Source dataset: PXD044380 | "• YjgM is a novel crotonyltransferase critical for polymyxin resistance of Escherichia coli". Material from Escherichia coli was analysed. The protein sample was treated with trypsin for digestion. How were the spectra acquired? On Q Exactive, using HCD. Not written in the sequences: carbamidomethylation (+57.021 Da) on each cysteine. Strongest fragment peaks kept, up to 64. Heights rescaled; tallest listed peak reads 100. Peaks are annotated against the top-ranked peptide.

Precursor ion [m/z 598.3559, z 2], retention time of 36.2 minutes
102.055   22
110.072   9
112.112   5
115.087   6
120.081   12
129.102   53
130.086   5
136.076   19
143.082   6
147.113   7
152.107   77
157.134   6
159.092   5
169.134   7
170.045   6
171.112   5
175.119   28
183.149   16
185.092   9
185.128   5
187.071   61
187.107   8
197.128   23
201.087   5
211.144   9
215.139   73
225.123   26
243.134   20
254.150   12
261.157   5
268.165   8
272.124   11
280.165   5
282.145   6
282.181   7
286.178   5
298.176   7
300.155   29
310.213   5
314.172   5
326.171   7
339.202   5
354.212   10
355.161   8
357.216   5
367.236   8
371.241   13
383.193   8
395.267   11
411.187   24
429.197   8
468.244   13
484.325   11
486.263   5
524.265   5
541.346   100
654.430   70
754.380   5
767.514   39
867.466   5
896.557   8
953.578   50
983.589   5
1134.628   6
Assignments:
y1: 175.119
y2: 371.241
y3: 484.325
y4: 541.346
y5: 654.430
y6: 767.514
y7: 896.557
y8: 953.578
b2: 243.134
b3: 300.155
b4: 429.197
y2-NH3: 354.212
b2-H2O: 225.123
b3-H2O: 282.145
b4-H2O: 411.187
a1: 102.055
a2: 215.139
internal LG: 171.112
internal GE: 187.071
internal IK[Crotonyl]: 310.213
internal GIK[Crotonyl]: 367.236
Best candidate: ELGELLGIK[Crotonyl]R, probability 99%
Elemental formula: C54H94N14O16
Intensity explained: 58%
Cleavages seen: 8 of 9
Species: Escherichia coli
Precursor neutral mass: 1194.697 Da